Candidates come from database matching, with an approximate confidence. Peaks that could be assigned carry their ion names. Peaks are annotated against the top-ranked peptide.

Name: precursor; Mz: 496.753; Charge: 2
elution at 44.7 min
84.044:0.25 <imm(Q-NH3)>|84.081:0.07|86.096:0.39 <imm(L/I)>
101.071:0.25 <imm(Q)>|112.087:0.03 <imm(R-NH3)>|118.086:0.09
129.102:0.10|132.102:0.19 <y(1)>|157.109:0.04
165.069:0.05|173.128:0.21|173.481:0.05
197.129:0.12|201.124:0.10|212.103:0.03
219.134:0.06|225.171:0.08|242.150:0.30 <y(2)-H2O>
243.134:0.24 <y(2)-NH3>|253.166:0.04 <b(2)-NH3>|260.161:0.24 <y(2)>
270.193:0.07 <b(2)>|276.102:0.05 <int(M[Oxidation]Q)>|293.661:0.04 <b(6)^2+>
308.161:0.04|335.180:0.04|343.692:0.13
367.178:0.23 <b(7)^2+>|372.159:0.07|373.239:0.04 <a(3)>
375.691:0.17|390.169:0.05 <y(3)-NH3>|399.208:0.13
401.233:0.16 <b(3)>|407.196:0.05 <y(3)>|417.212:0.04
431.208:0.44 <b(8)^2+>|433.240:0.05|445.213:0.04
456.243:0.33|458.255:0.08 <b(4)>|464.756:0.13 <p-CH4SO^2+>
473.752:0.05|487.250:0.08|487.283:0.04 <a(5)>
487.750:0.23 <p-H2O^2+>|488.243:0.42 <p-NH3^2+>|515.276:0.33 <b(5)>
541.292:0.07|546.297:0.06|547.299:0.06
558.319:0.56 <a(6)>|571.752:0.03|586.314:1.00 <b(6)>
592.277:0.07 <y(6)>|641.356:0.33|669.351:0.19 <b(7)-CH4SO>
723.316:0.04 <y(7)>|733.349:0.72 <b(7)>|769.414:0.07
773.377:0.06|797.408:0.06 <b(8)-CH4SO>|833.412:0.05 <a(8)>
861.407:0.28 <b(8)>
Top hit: RLMGGAM[Oxidation]QL
Match probability: 0.99
Alternative assignments: none
Mods: oxidation on M7
Calculated mass: 991.4943 Da
Backbone bonds with an ion: 7 of 8
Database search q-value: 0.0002
Residues whose order the peaks leave open: R1-L2

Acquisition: The specimen is from Homo sapiens. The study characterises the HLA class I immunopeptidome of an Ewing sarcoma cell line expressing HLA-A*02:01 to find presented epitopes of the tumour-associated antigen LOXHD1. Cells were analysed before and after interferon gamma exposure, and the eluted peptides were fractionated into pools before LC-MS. Recorded for this sample: run type: fraction series; strain: SK-N-MC expressing HLA-A*02:01; material: cells; health: Ewing sarcoma; treatment: interferon gamma; dose: 100 IU/mL; time: 24 h; extract: HLA class I peptides (bb7.2 immunoprecipitation); fraction: 1. Which protease was used? None; the peptides were measured undigested. Instrument: Orbitrap Fusion, HCD.